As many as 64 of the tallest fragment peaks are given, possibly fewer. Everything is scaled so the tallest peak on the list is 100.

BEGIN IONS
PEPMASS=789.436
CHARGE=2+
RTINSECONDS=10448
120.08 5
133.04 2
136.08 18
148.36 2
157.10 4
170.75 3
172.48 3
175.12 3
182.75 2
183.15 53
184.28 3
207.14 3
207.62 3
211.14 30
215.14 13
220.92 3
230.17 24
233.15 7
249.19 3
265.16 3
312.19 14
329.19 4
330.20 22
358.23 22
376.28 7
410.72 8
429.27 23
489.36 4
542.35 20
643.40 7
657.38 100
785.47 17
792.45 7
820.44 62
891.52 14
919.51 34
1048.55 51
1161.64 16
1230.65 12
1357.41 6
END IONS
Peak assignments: y2 (233.15), y3 (330.20), b1 (358.23), b2 (429.27), b3 (542.35), b4 (657.38), b5 (820.44), b6 (919.51), b7 (1048.55), b8 (1161.64), y2-H2O (215.14), y3-H2O (312.19), b9-H2O (1230.65), a5 (792.45), a6 (891.52), PL-CO internal (183.15), PL internal (211.14), imm(Y) (136.08), whole tag (230.17)
Call: [TMT6plex]-QALDYVELSPLT, 99%
Mods: a TMT 6/10/11-plex tag on the N-terminus
Elemental formula: C69[13C]4H117N14[15N]O23
Calculated mass: 1576.8551 Da
Bond coverage: 10 of 11
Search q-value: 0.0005
Protein: TRIO and F-actin-binding protein (TRIOBP, Q9H2D6)
Location: 1941-1952
Measured neutral mass: 1576.857 Da
Order taken from the database: L11-T12

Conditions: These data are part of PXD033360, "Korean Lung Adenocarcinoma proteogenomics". Taxonomy: Homo sapiens. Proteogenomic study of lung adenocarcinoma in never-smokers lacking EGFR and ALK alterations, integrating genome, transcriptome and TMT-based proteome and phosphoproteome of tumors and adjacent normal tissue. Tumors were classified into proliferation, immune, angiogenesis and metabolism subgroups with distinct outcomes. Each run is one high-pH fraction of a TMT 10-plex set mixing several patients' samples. Recorded for this sample: material: lung tissue; clinical group: never-smoker lung adenocarcinoma without EGFR or ALK alteration; extract: tryptic peptides, high-pH reversed-phase fraction, global proteome; fraction: 9. The protease here was trypsin. How were the spectra acquired? On Q Exactive, using HCD.